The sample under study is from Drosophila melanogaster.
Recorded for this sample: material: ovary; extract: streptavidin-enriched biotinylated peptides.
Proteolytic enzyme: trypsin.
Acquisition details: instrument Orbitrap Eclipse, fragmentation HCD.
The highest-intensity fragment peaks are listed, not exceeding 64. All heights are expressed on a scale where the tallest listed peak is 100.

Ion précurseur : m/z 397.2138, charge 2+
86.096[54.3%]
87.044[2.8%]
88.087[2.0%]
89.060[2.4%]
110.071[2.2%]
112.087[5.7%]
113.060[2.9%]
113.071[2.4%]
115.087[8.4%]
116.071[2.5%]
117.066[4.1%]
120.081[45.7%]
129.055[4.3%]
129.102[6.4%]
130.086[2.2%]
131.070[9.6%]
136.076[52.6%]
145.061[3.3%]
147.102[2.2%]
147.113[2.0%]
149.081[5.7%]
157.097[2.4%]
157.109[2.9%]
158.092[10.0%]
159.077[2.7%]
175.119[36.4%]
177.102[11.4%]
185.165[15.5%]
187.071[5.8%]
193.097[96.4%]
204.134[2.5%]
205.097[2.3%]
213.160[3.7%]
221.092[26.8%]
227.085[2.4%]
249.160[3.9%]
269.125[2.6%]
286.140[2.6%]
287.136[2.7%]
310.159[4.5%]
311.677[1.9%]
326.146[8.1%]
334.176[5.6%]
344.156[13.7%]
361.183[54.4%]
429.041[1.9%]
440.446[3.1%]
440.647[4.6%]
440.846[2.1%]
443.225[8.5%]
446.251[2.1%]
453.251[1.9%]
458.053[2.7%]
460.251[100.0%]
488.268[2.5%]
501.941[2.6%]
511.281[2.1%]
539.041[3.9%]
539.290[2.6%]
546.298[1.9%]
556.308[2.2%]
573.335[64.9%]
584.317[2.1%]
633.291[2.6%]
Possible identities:
1. GYIVGER: 90%
Modifications: none; Error: +0.1 ppm; Bond coverage: 4 of 6; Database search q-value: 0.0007; Residues whose order the peaks leave open: G1-Y2, G5-E6
Fragment matches: 460.251 -> y4, 193.097 -> a2, 573.335 -> y5, 361.183 -> y3, 86.096 -> immonium L/I, 136.076 -> immonium Y, 175.119 -> y1, 221.092 -> b2, 185.165 -> int(IV-CO), 344.156 -> y3-NH3, 158.092 -> y1-NH3, 443.225 -> y4-NH3, 129.102 -> int(VG-CO), 187.071 -> int(GE), 112.087 -> immonium R-NH3, 334.176 -> b3, 213.160 -> int(IV), 157.109 -> y1-H2O, 287.136 -> y2-NH3, 159.077 -> int(GE-CO), 286.140 -> int(VGE), 157.097 -> int(VG), 556.308 -> y5-NH3